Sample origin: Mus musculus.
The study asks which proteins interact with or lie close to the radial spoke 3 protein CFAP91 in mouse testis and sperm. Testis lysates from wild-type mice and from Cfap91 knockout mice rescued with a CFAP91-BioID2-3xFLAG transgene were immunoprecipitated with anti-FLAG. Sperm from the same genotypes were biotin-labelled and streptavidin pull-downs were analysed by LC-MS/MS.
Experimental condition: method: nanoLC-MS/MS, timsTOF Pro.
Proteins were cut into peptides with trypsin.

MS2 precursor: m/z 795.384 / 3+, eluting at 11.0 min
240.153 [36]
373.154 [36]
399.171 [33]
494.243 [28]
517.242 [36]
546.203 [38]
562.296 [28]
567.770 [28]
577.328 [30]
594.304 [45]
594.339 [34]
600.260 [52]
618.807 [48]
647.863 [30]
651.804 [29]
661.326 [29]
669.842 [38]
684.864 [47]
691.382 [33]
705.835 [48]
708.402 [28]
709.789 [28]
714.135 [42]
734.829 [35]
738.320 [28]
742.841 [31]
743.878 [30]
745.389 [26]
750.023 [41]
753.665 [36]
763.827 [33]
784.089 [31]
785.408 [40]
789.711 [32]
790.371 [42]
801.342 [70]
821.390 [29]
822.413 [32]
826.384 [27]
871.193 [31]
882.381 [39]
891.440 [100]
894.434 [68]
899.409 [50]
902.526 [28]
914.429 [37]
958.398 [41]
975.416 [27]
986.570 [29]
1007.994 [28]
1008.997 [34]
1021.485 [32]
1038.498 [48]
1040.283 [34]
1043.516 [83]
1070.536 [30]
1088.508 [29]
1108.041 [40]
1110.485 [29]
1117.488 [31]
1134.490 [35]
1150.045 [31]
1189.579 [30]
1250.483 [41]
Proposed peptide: (cam)-NHYQAEVFSVNFAESEEAKK
Probability: 0.20
Not ruled out: NH(cam)YQAEVFSVNFAESEEAKK, probability 0.15
Neutral mass: 2383.130 Da
Fragment ions, assuming the first:
691.382,y6
891.440,y8
1038.498,y9
669.842,y12^2
600.260,b4
899.409,b7
1021.485,y9-17
567.770,y10-18^2
661.326,y12-17^2
882.381,b7-17
1110.485,b19-18^2
789.711,precursor-17^3